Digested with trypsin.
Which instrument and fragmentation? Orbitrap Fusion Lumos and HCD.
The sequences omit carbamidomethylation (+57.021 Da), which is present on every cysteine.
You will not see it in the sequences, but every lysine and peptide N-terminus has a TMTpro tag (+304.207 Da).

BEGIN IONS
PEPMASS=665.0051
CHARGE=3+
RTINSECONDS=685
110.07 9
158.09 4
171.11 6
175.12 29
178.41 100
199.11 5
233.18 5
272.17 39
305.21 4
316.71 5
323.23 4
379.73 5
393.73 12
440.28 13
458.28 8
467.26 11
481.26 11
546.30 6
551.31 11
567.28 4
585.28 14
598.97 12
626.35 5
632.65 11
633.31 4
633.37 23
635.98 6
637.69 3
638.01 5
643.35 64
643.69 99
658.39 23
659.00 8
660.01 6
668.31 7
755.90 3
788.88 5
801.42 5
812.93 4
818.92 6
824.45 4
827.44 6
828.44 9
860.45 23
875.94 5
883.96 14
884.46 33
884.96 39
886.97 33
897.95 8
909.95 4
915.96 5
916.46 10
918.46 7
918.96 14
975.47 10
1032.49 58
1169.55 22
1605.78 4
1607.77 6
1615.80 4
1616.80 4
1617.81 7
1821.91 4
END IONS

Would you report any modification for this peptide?
No, none to report.

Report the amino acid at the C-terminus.
R (arginine).

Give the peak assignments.
- y9+, 1032.49
- y1+, 175.12
- y7+, 860.45
- y5+, 658.39
- y10+, 1169.55
- y10++, 585.28
- b6++, 481.26
- y8+, 975.47
- imm H, 110.07
- prec-H2O+++, 659.00
- b10++, 668.31
- b12++, 788.88
- b5+, 824.45
- b14++, 909.95
- intact tag, 305.21
- y1-NH3+, 158.09
- b8++, 567.28

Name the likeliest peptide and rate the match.
PTGTYHGDSDLQLER
Assignment confidence: 0.99

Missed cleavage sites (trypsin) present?
Zero missed sites.

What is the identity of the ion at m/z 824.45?
mz=824.45; ion=b5+; description=the first 5 residues (PTGTY), charge 1+